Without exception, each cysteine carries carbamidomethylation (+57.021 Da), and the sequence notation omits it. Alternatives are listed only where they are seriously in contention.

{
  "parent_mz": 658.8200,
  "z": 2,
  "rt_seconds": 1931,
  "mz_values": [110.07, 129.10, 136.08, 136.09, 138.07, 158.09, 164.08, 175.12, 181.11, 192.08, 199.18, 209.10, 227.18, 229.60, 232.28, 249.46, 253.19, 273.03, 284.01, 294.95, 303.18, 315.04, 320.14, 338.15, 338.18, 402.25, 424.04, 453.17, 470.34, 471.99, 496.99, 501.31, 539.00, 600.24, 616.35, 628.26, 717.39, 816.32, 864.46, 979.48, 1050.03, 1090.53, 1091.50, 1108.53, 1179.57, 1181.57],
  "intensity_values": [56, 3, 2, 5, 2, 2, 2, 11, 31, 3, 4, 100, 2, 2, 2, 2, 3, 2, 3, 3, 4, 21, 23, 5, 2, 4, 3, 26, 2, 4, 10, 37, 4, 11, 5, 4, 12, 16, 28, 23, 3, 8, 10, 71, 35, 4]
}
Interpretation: HAEDFTDVVQR
How sure: very likely
Mods: none | Precursor error: +7.4 ppm | Matched intensity: 84% | Organism: Homo sapiens
Assigned peaks: 209.10 is b2, 1108.53 is y9, 110.07 is imm. H, 501.31 is y4, 1179.57 is y10, 181.11 is a2, 864.46 is y7, 453.17 is b4, 320.14 is b3-H2O, 979.48 is y8, 816.32 is b7, 717.39 is y6, 600.24 is b5, 175.12 is y1, 1091.50 is y9-NH3, 1090.53 is y9-H2O, 616.35 is y5, 338.15 is b3, 402.25 is y3, 303.18 is y2, 158.09 is y1-NH3

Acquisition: Origin (species): Homo sapiens. Fragmentation was done with HCD.